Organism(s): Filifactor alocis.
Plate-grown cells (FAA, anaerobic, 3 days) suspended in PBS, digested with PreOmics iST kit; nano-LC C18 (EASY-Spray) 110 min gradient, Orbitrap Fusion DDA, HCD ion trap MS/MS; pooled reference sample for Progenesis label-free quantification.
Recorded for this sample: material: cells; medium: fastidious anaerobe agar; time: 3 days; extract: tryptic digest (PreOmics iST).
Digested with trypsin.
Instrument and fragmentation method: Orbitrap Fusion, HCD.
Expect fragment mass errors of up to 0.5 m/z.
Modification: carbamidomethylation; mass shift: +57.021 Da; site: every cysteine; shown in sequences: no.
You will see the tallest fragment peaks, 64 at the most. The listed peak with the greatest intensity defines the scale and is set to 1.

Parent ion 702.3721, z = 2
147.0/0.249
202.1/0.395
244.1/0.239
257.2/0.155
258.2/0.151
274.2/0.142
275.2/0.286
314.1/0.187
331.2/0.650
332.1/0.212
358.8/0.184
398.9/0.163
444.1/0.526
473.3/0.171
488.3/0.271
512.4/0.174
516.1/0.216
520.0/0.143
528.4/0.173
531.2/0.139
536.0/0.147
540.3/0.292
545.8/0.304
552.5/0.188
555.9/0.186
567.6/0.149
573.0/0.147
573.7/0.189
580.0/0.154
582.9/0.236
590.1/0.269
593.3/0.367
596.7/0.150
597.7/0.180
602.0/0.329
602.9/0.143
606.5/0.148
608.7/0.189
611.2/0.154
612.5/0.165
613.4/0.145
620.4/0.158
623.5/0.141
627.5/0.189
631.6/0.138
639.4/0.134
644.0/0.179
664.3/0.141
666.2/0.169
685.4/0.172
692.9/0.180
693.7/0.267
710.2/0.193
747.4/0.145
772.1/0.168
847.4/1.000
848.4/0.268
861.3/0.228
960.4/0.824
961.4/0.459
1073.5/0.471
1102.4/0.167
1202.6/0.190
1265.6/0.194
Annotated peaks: 147.0 y1 +K, 275.2 y2 +K, 516.1 y4 +IQ, 847.4 y7 +SED, 960.4 y8 +L, 1073.5 y9 +L, 1202.6 y10 +E, 602.0 y10++, 202.1 b2 +SN, 331.2 b3 +E, 444.1 b4 +L, 257.2 y2-H2O, 314.1 b3-NH3, 540.3 b5-NH3, 848.4 y7 M+1, 961.4 y8 M+1
Possible identities:
1) SNELLSEDIQKK	0.99
Chemical formula: C59H102N16O23 | Intensity explained: 43% | Bonds covered: 7 of 11 | Protein: CRISPR-associated endonuclease Cas9 (cas9, D6GRK4) | Precursor neutral mass: 1402.730 Da | Residues whose order the peaks leave open: S1-N2, S6-D8, I9-Q10